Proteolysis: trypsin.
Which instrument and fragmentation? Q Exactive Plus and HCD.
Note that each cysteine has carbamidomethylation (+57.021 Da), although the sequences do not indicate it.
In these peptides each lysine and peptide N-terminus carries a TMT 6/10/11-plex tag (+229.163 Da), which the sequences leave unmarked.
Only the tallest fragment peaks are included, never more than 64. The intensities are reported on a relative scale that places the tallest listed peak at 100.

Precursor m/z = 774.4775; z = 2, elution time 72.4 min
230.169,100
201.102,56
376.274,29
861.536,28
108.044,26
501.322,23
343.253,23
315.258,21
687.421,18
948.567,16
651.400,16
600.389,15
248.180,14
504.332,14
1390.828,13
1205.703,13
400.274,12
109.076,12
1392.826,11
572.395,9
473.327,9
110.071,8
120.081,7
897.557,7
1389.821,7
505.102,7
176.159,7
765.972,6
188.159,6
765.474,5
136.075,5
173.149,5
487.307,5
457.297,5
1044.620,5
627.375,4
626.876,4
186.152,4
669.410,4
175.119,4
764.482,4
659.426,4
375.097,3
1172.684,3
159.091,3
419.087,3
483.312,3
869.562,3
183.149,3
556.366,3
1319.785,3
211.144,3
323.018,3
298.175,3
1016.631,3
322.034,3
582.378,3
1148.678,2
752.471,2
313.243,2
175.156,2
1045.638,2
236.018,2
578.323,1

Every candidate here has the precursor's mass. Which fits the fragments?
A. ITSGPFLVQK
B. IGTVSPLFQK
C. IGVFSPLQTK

Best fit: B

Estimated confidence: near certain
Fragment assignments: tag ion at 230.169, y1+ at 376.274, y5+ at 861.536, b3+ at 501.322, b1+ at 343.253, a1+ at 315.258, b5+ at 687.421, y6+ at 948.567, y3+ at 651.400, b4+ at 600.389, y2+ at 504.332, y9+ at 1205.703, b2+ at 400.274, a4+ at 572.395, a3+ at 473.327, imm. F at 120.081, b7+ at 897.557, parent-NH3++ at 765.972, parent-H2O++ at 765.474, y2-NH3+ at 487.307, b8+ at 1044.620, b5-H2O+ at 669.410, y4+ at 764.482, a5+ at 659.426, b9+ at 1172.684, b3-H2O+ at 483.312, a7+ at 869.562, internal PL-CO at 183.149, internal PL at 211.144, internal SPL at 298.175, a8+ at 1016.631, b4-H2O+ at 582.378, y8+ at 1148.678